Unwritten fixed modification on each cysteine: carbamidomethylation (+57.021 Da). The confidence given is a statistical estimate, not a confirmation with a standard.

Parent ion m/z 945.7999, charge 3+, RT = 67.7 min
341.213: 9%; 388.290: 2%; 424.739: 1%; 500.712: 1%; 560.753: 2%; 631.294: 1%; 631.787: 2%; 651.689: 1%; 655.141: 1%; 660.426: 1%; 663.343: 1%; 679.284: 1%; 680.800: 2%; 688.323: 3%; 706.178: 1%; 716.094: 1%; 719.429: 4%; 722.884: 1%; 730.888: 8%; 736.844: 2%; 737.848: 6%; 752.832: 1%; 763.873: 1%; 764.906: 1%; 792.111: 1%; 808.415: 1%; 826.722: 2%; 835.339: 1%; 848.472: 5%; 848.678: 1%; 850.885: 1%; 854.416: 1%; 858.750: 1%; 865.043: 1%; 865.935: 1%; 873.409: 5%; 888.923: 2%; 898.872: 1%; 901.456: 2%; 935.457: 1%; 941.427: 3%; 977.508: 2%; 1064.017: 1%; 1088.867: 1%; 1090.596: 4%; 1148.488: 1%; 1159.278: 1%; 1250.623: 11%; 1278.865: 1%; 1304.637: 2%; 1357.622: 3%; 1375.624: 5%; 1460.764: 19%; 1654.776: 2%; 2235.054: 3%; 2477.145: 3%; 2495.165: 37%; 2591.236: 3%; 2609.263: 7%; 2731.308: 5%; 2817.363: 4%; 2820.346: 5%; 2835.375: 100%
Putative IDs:
1) NILPYHYASDSNPLCLEETTEIKK (99%)
Calculated mass: 2834.3797 Da; Precursor error: -0.6 ppm; Matched intensity: 76%; Bonds covered: 13 of 23; From protein: LOW QUALITY PROTEIN: alpha-2-macroglobulin-like (LOC113115112, A0A6P6QY62); Location: 275-298; Order not shown by the fragments: N1-I2, P4-Y5, H6-Y7, A8-S11, T19-E21, I22-K24
Peak assignments: {"b3": 341.213, "y3": 388.290, "y7^2+": 424.739, "b11^2+": 631.294, "b12^2+": 688.323, "y6": 719.429, "y12^2+": 730.888, "b13^2+": 736.844, "y7": 848.472, "b15^2+": 873.409, "b7": 901.456, "y8": 977.508, "y9": 1090.596, "y10": 1250.623, "y22^2+": 1304.637, "b12-H2O": 1357.622, "b12": 1375.624, "y12": 1460.764, "y19": 2235.054, "y21-H2O": 2477.145, "y21": 2495.165, "y22-NH3": 2591.236, "parent": 2835.375}

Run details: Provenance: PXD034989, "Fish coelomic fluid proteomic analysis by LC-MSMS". Proteins were digested with trypsin. Mass spectrometer: timsTOF Pro.